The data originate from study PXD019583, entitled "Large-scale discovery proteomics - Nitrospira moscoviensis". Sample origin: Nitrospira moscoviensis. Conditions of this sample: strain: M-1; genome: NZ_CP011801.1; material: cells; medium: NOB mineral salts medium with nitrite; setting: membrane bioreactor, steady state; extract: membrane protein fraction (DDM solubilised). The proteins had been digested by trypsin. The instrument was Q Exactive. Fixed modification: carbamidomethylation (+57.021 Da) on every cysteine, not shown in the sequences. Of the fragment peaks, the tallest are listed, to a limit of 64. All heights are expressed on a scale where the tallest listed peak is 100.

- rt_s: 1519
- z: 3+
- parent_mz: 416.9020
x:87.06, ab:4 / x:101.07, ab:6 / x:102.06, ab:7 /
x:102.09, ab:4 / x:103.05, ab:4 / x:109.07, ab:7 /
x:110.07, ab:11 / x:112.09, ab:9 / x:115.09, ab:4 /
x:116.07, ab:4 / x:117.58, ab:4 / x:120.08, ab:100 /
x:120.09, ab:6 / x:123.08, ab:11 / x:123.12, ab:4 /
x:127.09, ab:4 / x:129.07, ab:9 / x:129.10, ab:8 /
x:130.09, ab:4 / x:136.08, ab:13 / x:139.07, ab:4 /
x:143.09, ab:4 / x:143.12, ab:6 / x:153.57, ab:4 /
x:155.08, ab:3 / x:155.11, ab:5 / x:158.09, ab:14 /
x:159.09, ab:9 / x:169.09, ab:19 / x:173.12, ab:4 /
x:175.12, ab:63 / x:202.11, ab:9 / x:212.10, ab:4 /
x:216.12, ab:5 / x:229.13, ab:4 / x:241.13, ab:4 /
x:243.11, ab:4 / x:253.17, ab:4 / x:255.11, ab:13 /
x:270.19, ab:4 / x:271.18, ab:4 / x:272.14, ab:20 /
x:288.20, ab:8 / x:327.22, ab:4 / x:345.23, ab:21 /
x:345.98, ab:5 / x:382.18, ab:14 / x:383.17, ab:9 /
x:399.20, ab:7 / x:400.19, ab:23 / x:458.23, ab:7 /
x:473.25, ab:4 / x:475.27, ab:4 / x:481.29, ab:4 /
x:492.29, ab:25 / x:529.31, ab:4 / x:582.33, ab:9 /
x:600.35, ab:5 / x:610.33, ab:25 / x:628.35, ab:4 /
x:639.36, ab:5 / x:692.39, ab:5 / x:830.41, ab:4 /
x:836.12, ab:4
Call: IRGPGEFFGLR
P(correct): 99%
PTMs: none
Precursor mass error: +5.3 ppm
Matched intensity: 52%
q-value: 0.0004
Taxon: Nitrospira moscoviensis
Measured neutral mass: 1247.684 Da
Residues whose order the peaks leave open: I1-R2, P4-G5
Annotated peaks: 102.06 immonium E | 112.09 immonium R-NH3 | 120.08 immonium F | 127.09 b2-NH3++ | 155.08 internal GP | 155.11 b3-H2O++ | 158.09 y1-NH3+ | 173.12 y3++ | 175.12 y1+ | 212.10 internal GPG | 253.17 b2-NH3+ | 270.19 b2+ | 271.18 y2-NH3+ | 288.20 y2+ | 327.22 b3+ | 345.23 y3+ | 475.27 y4-NH3+ | 481.29 b5+ | 492.29 y4+ | 582.33 a6+ | 610.33 b6+ | 639.36 y5+